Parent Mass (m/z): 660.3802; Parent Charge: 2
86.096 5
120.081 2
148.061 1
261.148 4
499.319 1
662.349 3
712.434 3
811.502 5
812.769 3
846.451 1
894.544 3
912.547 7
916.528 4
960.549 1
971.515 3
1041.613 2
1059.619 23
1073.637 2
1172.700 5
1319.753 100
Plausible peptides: {"VKSLAGGVVTFIE": "99%"}
Monoisotopic mass: 1318.7497 Da | Precursor mass error: -2.9 ppm | Explained intensity: 91% | Backbone bonds with an ion: 6 of 12 | Taxon: Pseudomonas fluorescens
Peak annotations:
imm. L/I 86.096
imm. F 120.081
y1 148.061
y2 261.148
b5 499.319
b8 712.434
b9 811.502
b10-H2O 894.544
b10 912.547
b11-H2O 1041.613
b11 1059.619
b12 1172.700
precursor 1319.753

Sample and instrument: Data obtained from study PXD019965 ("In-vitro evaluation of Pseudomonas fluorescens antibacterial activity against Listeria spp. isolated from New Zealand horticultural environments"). Species sampled: Pseudomonas fluorescens. Pseudomonas fluorescens isolates from an apple packhouse that inhibit Listeria on solid media were profiled by whole-cell lysate proteomics to compare secretion system proteins, especially the type VI secretion system, among strains. Four strains were analysed. Cultures grown 24 h in BHI broth, pelleted; whole-cell lysates urea-denatured, cysteines alkylated with iodoacetamide, trypsin digested; nanoLC-MS/MS on TripleTOF 6600 with information-dependent acquisition, ProteinPilot search against UniProt P. fluorescens. The sample: material: cells; medium: BHI broth; time: 24 h growth; extract: whole-cell lysate, tryptic digest. Protein cleavage by trypsin. Measured on TripleTOF 6600.